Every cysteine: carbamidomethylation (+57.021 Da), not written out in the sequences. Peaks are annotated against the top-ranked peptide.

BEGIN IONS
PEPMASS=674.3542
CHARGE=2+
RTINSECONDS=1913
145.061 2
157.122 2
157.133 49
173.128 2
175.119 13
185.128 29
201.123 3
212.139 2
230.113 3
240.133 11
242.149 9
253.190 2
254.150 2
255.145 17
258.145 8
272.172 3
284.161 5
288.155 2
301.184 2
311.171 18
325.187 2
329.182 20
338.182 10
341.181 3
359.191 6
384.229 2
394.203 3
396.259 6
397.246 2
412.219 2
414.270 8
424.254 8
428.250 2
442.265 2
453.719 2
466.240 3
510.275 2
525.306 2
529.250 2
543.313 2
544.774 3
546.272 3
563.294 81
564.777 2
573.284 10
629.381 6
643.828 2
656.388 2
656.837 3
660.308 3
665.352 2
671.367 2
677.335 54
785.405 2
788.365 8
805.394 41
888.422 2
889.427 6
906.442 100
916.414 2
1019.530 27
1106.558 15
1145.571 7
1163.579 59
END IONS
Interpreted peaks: int(GS) (145.061); a2 (157.133); int(SL-CO) (173.128); y1 (175.119); b2 (185.128); int(SL) (201.123); int(TQ) (230.113); int(LGS-H2O) (240.133); b3 (242.149); int(LGS) (258.145); b4-H2O (311.171); b4 (329.182); y2 (338.182); int(GSLT) (359.191); a5 (414.270); b5-H2O (424.254); b5 (442.265); y7^2 (453.719); y3 (466.240); b6-H2O (525.306); b6 (543.313); y9-H2O^2 (544.774); y4-NH3 (546.272); y4 (563.294); y10-H2O^2 (573.284); y5-NH3 (660.308); parent-H2O^2 (665.352); b7 (671.367); y5 (677.335); y6-NH3 (788.365); y6 (805.394); y7 (906.442); y8 (1019.530); y9 (1106.558); y10-H2O (1145.571); y10 (1163.579)
Leading candidate: ALGSLTQNPQYR (99%)
Elemental formula: C58H94N18O19
Error: -0.3 ppm
Matched intensity: 87%
Taxon: Homo sapiens

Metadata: Species: Homo sapiens. Fragmentation was carried out by HCD.